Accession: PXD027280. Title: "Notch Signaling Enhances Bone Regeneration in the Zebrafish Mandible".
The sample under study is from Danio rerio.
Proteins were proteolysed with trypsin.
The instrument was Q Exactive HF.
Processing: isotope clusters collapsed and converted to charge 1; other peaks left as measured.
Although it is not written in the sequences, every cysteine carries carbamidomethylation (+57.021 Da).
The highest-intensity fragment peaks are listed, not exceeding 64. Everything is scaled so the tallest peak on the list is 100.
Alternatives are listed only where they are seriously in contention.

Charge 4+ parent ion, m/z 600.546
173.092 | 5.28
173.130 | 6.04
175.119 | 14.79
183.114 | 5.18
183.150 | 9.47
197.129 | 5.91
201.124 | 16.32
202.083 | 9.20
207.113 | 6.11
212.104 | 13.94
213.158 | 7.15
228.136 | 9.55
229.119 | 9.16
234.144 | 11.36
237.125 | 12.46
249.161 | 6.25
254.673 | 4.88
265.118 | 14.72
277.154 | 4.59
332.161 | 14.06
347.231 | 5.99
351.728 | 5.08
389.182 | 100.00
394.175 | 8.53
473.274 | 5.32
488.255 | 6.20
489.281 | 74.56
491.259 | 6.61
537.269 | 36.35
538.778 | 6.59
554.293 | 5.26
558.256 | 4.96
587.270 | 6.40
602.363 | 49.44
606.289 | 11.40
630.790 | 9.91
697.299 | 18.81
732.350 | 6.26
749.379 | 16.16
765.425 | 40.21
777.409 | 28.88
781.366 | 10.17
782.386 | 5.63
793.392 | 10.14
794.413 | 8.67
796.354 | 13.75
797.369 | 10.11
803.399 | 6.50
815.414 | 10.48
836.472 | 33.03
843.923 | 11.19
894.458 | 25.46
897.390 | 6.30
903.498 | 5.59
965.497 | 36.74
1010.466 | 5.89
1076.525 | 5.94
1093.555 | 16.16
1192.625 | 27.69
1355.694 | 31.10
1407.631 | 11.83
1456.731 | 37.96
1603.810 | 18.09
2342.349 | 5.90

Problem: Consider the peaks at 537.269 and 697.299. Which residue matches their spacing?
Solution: A residue mass of 160.031, that of cysteine (C) with carbamidomethylation, matches the observed gap of 160.030.

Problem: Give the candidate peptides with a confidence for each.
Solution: NPDPLCVFTYVQALCHHLSK (0.99)

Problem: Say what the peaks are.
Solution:
b2: 212.10
y2: 234.14
y3: 347.23
b5: 537.27
y9-NH3²⁺: 538.78
b6: 697.30
y6: 781.37
y13-H2O²⁺: 793.39
b7: 796.35
y7: 894.46
y8: 965.50
y9-NH3: 1076.53
y9: 1093.56
y10: 1192.63
y11: 1355.69
y12: 1456.73
y13: 1603.81

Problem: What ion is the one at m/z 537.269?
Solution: Assignment for m/z 537.269: b5, i.e. the first 5 residues (NPDPL), charge 1+.